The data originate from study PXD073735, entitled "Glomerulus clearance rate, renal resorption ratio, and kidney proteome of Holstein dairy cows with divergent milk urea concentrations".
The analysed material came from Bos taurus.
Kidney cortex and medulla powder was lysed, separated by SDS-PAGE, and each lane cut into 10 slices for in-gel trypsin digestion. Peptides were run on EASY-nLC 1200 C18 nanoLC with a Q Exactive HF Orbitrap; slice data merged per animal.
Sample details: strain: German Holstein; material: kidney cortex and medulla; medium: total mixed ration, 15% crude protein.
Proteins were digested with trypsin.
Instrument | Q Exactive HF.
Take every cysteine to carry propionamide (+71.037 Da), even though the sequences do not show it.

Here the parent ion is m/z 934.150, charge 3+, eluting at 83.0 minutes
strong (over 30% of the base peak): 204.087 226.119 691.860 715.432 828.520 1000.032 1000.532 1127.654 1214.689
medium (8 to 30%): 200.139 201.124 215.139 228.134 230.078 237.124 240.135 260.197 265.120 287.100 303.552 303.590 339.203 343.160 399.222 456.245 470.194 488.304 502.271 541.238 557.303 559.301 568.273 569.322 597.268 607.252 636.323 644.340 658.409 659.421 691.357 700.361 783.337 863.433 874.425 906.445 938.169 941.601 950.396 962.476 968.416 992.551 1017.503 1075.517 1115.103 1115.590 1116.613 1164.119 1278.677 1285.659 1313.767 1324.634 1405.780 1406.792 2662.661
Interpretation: TYSSWPTYPQLYVSGELIGGLDIIK (90%)
Modifications: none; Monoisotopic mass: 2799.4371 Da; Cleavages seen: 11 of 24; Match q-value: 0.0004; Protein: Glutaredoxin-3 (GLRX3, Q58DA7); Location: 192-216; Precursor neutral mass: 2799.428 Da; Order not shown by the fragments: T1-Y2, S3-L11, G15-E16, G20-L21, D22-I23, I24-K25
What each peak is: 228.13 [int IGG], 237.12 [a2], 260.20 [y2], 265.12 [b2], 339.20 [int PQL], 343.16 [int GGLD], 399.22 [int GLDI], 488.30 [y4], 607.25 [b5-H2O], 658.41 [y6], 700.36 [int PTYPQL], 715.43 [y7], 828.52 [y8], 941.60 [y9], 968.42 [b8-H2O], 1127.65 [y11], 1214.69 [y12], 1313.77 [y13], 1324.63 [b11]